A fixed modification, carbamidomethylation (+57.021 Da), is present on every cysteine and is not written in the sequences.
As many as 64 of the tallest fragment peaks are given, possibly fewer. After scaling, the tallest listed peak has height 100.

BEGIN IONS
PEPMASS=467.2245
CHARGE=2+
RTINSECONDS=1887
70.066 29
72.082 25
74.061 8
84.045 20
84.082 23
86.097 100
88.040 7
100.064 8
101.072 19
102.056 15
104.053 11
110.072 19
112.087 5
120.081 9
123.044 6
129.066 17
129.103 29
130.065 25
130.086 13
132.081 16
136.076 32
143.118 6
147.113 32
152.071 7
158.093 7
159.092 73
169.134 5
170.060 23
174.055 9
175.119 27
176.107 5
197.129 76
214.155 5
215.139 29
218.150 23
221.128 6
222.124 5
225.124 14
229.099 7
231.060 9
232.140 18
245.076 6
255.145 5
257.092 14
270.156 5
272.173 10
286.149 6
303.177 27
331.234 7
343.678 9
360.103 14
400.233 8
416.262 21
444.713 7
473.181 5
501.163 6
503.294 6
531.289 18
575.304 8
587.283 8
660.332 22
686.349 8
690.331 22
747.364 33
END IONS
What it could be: {"WSEDLAGR": "near certain, 99%"}
Molecular formula: C40H60N12O14 | Bonds covered: 7 of 7 | Organism: Paracoccus denitrificans | Precursor neutral mass: 932.434 Da | Residues whose order the peaks leave open: none
Ion assignments: imm E-H2O 84.045 | imm L/I 86.097 | imm D 88.040 | imm E 102.056 | imm R-NH3 112.087 | y(1)-NH3 158.093 | imm W 159.092 | y(1) 175.119 | y(2) 232.140 | y(3)-NH3 286.149 | y(3) 303.177 | y(4) 416.262 | y(5) 531.289 | y(6) 660.332 | y(7) 747.364

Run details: Material from Paracoccus denitrificans PD1222 was analysed. Conditions of this sample: strain: PD1222; material: cells; time: mid-exponential phase; extract: SDS lysate, tryptic peptides (SP3). Proteolysis: trypsin. The experiment used Q Exactive as its mass spectrometer.